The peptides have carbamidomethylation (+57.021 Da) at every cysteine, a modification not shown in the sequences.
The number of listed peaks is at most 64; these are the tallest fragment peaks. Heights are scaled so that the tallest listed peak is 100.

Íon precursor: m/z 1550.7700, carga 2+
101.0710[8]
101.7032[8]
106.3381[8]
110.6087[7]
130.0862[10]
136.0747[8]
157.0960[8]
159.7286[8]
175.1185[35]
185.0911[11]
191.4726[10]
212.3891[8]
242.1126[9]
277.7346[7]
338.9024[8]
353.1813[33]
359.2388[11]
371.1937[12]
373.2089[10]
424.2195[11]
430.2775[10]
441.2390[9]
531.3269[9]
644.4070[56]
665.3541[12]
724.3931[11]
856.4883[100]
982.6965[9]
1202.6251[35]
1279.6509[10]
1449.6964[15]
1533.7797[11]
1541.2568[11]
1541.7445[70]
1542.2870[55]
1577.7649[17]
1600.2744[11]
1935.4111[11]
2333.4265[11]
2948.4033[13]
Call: ELQAQLQEQQVQVEMDMSKPDLTAALR at M+1
Conf.: 45%
Competing matches: ELQAQLQEQ[Deamidated]QVQVEMDMSKPDLTAALR [10%]; ELQAQLQEQQ[Deamidated]VQVEMDMSKPDLTAALR [10%]; ELQAQLQEQQVQ[Deamidated]VEMDMSKPDLTAALR [10%]; another sequence or form [25%]
Ions assigned (top candidate): {"immonium Q": 101.0710, "y1": 175.1185, "b3-H2O": 353.1813, "y3": 359.2388, "b3": 371.1937, "b4-H2O": 424.2195, "y4": 430.2775, "y5": 531.3269, "y6": 644.4070, "b6-H2O": 665.3541, "y8": 856.4883, "p-H2O²⁺": 1541.2568, "p-NH3²⁺": 1541.7445, "y14": 1577.7649}

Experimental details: Sample species: Homo sapiens. Conditions of this sample: material: prostate tissue, FFPE radical prostatectomy; method: Super-SILAC spike-in standard, Q Exactive; extract: whole cell protein extract, FASP digest, SAX fractionation. Protein digestion was performed with trypsin. Ion dissociation was performed by HCD.